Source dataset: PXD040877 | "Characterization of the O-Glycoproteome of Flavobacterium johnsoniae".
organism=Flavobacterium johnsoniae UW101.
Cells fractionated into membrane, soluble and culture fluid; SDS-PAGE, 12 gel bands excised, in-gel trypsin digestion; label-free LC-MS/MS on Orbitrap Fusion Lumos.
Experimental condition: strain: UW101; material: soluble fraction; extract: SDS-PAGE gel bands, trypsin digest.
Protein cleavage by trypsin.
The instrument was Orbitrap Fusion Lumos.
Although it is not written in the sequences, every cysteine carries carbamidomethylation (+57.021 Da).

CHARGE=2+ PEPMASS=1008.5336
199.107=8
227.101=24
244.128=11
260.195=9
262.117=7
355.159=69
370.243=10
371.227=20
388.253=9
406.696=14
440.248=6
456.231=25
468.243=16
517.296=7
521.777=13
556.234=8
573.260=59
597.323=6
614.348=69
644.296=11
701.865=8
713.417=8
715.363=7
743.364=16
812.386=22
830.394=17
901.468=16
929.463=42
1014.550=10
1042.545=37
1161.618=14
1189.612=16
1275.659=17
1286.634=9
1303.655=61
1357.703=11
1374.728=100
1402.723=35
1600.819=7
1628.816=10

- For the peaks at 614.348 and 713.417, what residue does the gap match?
  Here the gap is 99.069, a match for valine (V) with its residue mass of 99.068.

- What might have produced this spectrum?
  1. RETADAVSVLFNVPEQLK | 0.99

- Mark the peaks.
  199.107 (PE-CO internal); 227.101 (PE internal); 260.195 (y(2)); 262.117 (FN internal); 355.159 (PEQ internal); 370.243 (y(3)-H2O); 371.227 (y(3)-NH3); 388.253 (y(3)); 456.231 (b(9)-H2O^2+); 468.243 (PEQL internal); 517.296 (y(4)); 521.777 (b(10)^2+); 556.234 (b(5)-NH3); 573.260 (b(5)); 597.323 (y(5)-NH3); 614.348 (y(5)); 644.296 (b(6)); 701.865 (b(13)^2+); 713.417 (y(6)); 743.364 (b(7)); 812.386 (b(8)-H2O); 830.394 (b(8)); 901.468 (a(9)); 929.463 (b(9)); 1014.550 (a(10)); 1042.545 (b(10)); 1161.618 (a(11)); 1189.612 (b(11)); 1275.659 (a(12)); 1286.634 (b(12)-NH3); 1303.655 (b(12)); 1374.728 (a(13)); 1402.723 (b(13)); 1600.819 (a(15)); 1628.816 (b(15))

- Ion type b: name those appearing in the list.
  b5, b6, b7, b8, b9, b10, b11, b12, b13 and b15.